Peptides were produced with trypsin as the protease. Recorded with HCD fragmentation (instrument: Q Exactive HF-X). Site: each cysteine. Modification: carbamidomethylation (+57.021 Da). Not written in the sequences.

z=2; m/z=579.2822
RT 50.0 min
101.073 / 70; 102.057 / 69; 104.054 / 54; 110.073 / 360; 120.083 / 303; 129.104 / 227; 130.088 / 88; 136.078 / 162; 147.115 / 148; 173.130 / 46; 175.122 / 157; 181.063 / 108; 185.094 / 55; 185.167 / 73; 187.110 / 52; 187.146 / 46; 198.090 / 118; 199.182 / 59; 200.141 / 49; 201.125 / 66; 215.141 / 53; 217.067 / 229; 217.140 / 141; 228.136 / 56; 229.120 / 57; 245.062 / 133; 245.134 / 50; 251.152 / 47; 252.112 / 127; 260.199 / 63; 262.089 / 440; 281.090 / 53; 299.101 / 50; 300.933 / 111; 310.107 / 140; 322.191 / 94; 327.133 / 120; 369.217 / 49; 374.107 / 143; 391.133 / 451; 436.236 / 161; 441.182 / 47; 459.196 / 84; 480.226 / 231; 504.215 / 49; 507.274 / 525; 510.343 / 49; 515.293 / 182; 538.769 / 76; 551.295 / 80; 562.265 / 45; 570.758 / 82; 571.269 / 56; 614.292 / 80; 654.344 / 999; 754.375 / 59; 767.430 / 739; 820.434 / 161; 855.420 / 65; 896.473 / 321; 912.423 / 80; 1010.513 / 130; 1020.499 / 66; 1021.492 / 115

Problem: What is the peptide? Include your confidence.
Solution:
1) M[Oxidation]NELFANFR [0.99]

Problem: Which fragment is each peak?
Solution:
102.057	immonium E
104.054	immonium M
120.083	immonium F
175.122	y1
198.090	b2-CH4SO
245.062	b2-NH3
262.089	b2
322.191	y2
327.133	b3-CH4SO
374.107	b3-NH3
391.133	b3
436.236	y3
504.215	b4
507.274	y4
654.344	y5
767.430	y6
896.473	y7
1010.513	y8

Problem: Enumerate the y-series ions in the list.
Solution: y1, y2, y3, y4, y5, y6, y7 and y8.

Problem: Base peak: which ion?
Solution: m/z 654.344 is labelled y5, which refers to the last 5 residues (FANFR), charge 1+.

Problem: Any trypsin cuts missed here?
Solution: None present.

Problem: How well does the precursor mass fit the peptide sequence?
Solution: The theoretical m/z is 579.2740, which gives an error of +14.1 ppm.